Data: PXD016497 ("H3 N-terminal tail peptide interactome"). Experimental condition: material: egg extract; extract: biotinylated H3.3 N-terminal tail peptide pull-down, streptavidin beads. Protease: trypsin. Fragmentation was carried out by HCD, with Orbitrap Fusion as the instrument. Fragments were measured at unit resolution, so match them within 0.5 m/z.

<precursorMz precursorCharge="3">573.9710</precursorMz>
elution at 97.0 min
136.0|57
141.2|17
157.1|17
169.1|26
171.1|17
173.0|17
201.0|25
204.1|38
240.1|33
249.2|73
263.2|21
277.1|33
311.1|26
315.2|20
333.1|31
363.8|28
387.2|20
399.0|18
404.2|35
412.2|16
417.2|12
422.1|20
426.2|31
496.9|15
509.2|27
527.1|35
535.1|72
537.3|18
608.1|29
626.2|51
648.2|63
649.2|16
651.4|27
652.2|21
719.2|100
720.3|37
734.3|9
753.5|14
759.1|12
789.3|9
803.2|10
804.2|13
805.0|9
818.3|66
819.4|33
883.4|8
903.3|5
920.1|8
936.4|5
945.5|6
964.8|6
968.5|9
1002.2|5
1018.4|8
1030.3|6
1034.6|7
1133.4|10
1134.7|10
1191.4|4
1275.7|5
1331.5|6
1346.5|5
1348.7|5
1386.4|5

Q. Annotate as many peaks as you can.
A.
204.1 → y2 +GK
333.1 → y3 +E
404.2 → y4 +A
535.1 → y5 +M
648.2 → y6 +I
719.2 → y7 +A
818.3 → y8 +V
1018.4 → y10 +TV
1275.7 → y13 +AAD
1346.5 → y14 +A
804.2 → y16 2+ +YP
277.1 → b2 +LY
759.1 → b15 2+
315.2 → y3-H2O
387.2 → y4-NH3
249.2 → a2
417.2 → a4
136.0 → immonium Y
649.2 → y6 13C
720.3 → y7 13C
819.4 → y8 13C

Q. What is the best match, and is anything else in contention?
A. LYPAAADTVVAIMAEGK
Reliability: 99%

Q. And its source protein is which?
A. Malignant T-cell-amplified sequence 1-A (mcts1-a, Q5PPY1), residues 123 to 139.